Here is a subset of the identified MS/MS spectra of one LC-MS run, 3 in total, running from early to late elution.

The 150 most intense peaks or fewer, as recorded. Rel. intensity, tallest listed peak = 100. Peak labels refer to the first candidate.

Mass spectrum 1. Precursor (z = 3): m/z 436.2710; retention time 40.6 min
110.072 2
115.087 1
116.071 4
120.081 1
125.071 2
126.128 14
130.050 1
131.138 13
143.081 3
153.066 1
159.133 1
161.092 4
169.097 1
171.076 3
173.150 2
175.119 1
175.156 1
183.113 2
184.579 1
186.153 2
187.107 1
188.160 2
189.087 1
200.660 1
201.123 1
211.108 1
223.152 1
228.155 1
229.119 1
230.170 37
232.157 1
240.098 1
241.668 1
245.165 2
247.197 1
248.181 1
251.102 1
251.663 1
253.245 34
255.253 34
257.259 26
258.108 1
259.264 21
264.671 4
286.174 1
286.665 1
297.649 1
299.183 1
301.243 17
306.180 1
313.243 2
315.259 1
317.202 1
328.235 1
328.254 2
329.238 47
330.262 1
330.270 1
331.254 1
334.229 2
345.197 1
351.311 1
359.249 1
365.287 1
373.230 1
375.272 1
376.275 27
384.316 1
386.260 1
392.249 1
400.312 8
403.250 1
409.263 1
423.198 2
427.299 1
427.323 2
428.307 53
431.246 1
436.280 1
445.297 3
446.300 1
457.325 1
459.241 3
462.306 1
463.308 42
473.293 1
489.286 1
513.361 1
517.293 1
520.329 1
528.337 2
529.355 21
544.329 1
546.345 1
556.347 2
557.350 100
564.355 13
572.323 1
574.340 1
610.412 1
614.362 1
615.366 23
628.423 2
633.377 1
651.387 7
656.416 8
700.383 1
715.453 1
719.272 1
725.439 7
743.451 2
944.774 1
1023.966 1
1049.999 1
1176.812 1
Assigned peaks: 376.28 [y1 +K[TMT6plex]], 463.31 [y2 +S], 232.16 [y2²⁺], 564.36 [y3 +T], 651.39 [y4 +S], 329.24 [b1 +[TMT6plex]-V], 428.31 [b2 +V], 557.35 [b3 +E], 656.42 [b4 +V], 743.45 [b5 +S], 359.25 [y1-NH3], 445.30 [y2-H2O], 223.15 [y2-H2O²⁺], 546.35 [y3-H2O], 633.38 [y4-H2O], 431.25 [y6-H2O²⁺], 725.44 [b5-H2O], 301.24 [a1], 400.31 [a2], 529.36 [a3], 628.42 [a4], 715.45 [a5], 161.09 [int. ST-CO], 169.10 [int. VS-H2O], 171.08 [int. ST-H2O], 187.11 [int. VS], 189.09 [int. ST], 201.12 [int. VE-CO], 211.11 [int. VE-H2O], 229.12 [int. VE], 230.17 [intact tag], 126.13 [reporter], 131.14 [reporter], 446.30 [y2-H2O isotope]
Best hit: [TMT6plex]-VVEVSTSK[TMT6plex]
Estimated probability: 99%
Modifications: a TMT 6/10/11-plex tag on the N-terminus and a TMT 6/10/11-plex tag on K8; Molecular formula: C52[13C]8H105N11[15N]2O18; Cleavages seen: 7 of 7; Residues the ladder does not order: none

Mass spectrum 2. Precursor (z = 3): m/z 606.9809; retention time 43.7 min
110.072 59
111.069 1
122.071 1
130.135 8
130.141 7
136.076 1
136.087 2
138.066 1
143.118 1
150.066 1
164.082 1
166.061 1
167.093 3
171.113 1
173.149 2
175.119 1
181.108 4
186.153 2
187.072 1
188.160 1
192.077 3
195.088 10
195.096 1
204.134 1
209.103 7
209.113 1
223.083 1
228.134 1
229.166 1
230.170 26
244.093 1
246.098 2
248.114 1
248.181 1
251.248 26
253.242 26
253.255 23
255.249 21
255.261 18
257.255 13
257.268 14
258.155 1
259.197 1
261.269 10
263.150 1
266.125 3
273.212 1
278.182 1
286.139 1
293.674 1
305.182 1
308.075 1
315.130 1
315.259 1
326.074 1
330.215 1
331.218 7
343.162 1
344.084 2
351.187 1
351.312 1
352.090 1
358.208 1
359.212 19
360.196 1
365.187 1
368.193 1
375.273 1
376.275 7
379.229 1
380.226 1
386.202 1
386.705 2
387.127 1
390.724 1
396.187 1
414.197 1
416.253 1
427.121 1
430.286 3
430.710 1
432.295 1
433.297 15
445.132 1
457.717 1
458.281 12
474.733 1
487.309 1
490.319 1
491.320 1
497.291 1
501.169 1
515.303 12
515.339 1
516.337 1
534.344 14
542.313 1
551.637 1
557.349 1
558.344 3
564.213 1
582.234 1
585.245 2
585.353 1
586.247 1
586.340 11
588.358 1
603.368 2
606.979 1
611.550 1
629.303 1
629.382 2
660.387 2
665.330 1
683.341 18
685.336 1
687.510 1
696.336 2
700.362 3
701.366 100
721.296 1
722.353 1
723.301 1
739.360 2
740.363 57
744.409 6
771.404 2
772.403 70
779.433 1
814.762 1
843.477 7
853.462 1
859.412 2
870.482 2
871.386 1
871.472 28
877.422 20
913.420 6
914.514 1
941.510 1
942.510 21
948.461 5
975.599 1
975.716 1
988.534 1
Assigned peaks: 376.28 [y1 +K[+229.1629]], 433.30 [y2 +G], 534.34 [y3 +T], 683.34 [y4 +C[+45.9877]], 740.36 [y5 +G], 877.42 [y6 +H], 948.46 [y7 +A], 474.73 [y7²⁺], 359.21 [b1 +[+229.1629]-E], 458.28 [b2 +V], 515.30 [b3 +G], 586.34 [b4 +A], 701.37 [b5 +D], 772.40 [b6 +A], 871.47 [b7 +V], 942.51 [b8 +A], 516.34 [y3-H2O], 665.33 [y4-H2O], 722.35 [y5-H2O], 859.41 [y6-H2O], 497.29 [b3-H2O], 853.46 [b7-H2O], 331.22 [a1], 430.29 [a2], 487.31 [a3], 558.34 [a4], 744.41 [a6], 843.48 [a7], 914.51 [a8], 606.98 [precursor³⁺], 143.12 [int. AV-CO], 167.09 [int. HG-CO], 171.11 [int. AV], 181.11 [int. AH-CO], 187.07 [int. AD], 195.09 [int. HG], 209.10 [int. AH], 228.13 [int. VGA], 244.09 [int. GAD], 266.13 [int. AHG], 286.14 [int. DAV], 308.08 [int. GC[+45.9877]T], 315.13 [int. GADA], 343.16 [int. VGAD], 344.08 [int. HGC[+45.9877]], 445.13 [int. HGC[+45.9877]T], 110.07 [Imm-H], 230.17 [intact tag], 130.14 [reporter], 130.14 [reporter]
Best hit: [+229.1629]-EVGADAVAHGC[+45.9877]TGK[+229.1629]
Estimated probability: 90%

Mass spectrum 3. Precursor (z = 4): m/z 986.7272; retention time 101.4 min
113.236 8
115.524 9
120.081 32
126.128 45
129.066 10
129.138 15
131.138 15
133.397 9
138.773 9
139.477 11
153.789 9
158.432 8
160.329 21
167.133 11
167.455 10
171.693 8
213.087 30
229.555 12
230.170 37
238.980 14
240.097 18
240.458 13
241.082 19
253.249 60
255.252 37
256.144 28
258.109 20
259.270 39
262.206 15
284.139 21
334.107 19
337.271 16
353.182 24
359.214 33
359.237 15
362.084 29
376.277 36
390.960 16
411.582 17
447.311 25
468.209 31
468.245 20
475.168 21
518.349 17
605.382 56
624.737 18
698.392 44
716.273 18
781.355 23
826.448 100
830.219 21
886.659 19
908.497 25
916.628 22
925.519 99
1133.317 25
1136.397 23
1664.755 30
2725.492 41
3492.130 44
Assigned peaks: 376.28 [y1 +K[+229.1629]], 447.31 [y2 +A], 518.35 [y3 +A], 605.38 [y4 +S], 908.50 [y7 +STD], 359.21 [b1 +[+229.1629]-E], 698.39 [b4 +PLE], 826.45 [b5 +Q], 925.52 [b6 +V], 334.11 [int. ADM[+15.9949]], 362.08 [int. PDC[+45.9877]], 468.25 [int. PLEQ], 475.17 [int. PDC[+45.9877]L], 120.08 [Imm-F], 230.17 [intact tag], 126.13 [reporter], 129.14 [reporter], 131.14 [reporter]
Best hit: [+229.1629]-EPLEQVLEQEQPDC[+45.9877]LVADM[+15.9949]FFPWSTDSAAK[+229.1629]
Estimated probability: 90%

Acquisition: Biological source: Lathyrus oleraceus subsp. oleraceus. Conditions of this sample: material: seed protein isolate. enzyme=trypsin. Recorded on Q Exactive.